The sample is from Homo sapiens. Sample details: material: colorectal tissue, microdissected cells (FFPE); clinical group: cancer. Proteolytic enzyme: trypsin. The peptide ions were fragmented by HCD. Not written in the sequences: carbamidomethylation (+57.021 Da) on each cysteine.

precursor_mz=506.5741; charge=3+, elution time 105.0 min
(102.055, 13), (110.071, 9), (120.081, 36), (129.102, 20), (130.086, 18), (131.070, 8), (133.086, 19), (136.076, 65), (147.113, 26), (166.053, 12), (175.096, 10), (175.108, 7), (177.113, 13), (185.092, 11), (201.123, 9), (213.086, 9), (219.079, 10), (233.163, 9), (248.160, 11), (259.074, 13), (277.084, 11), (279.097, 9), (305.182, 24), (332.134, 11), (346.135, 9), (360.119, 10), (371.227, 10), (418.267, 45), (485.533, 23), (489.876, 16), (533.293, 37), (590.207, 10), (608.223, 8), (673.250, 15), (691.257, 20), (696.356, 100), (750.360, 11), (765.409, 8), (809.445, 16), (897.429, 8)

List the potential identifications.
TTEM(ox)ETIYDLGTK
Confidence in the match: 0.99

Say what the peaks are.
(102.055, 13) [imm E], (110.071, 9) [n/a], (120.081, 36) [n/a], (129.102, 20) [y1-H2O], (130.086, 18) [y1-NH3], (131.070, 8) [n/a], (133.086, 19) [n/a], (136.076, 65) [imm Y], (147.113, 26) [y1], (166.053, 12) [n/a], (175.096, 10) [n/a], (175.108, 7) [a2], (177.113, 13) [n/a], (185.092, 11) [b2-H2O], (201.123, 9) [y4-NH3²⁺], (213.086, 9) [n/a], (219.079, 10) [n/a], (233.163, 9) [n/a], (248.160, 11) [y2], (259.074, 13) [internal-EM(ox)-H2O], (277.084, 11) [internal-EM(ox)], (279.097, 9) [internal-YD], (305.182, 24) [y3], (332.134, 11) [n/a], (346.135, 9) [n/a], (360.119, 10) [n/a], (371.227, 10) [n/a], (418.267, 45) [y4], (485.533, 23) [n/a], (489.876, 16) [n/a], (533.293, 37) [y5], (590.207, 10) [b5-H2O], (608.223, 8) [b5], (673.250, 15) [n/a], (691.257, 20) [b6-H2O], (696.356, 100) [y6], (750.360, 11) [n/a], (765.409, 8) [n/a], (809.445, 16) [y7], (897.429, 8) [n/a]

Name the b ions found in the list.
b5.

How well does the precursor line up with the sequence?
A theoretical m/z of 506.5728 puts the error at +2.5 ppm.

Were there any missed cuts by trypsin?
No site was missed.

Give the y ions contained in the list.
y1, y2, y3, y4, y5, y6 and y7.